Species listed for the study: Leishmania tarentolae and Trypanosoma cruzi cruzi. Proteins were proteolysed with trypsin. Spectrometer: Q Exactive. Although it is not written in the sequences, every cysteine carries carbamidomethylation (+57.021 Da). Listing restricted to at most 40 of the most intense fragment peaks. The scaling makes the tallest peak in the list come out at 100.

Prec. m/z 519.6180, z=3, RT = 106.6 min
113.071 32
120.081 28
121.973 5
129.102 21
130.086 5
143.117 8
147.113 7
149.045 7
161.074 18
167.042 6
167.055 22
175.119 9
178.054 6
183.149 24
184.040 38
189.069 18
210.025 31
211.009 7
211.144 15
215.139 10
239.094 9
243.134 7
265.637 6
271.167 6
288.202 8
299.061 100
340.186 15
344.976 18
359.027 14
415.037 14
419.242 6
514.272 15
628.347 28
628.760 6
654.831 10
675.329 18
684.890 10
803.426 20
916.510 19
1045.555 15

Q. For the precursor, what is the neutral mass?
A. First m/z − 1.00728, then × 3: 1555.832 Da.

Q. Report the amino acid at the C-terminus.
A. Residue: arginine (R).

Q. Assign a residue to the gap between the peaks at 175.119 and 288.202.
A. The distance between the peaks is 113.083, which fits the residue mass of leucine or isoleucine (L/I), 113.084.

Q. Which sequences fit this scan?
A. GMLPLEIKEEELR
ID confidence: firm
Next best: none found

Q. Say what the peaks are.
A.
175.12  y1
288.20  y2
675.33  y5
803.43  y6
916.51  y7
1045.56  y8
628.35  y10^2
684.89  y11^2
189.07  b2
514.27  y8-18^2
161.07  a2
340.19  int. PLE

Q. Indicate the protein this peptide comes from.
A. Uncharacterized protein (C3747_58g16, A0A2V2WSF1, Trypanosoma cruzi), residues 257 to 269; the same sequence is also encoded elsewhere (other genes: 1).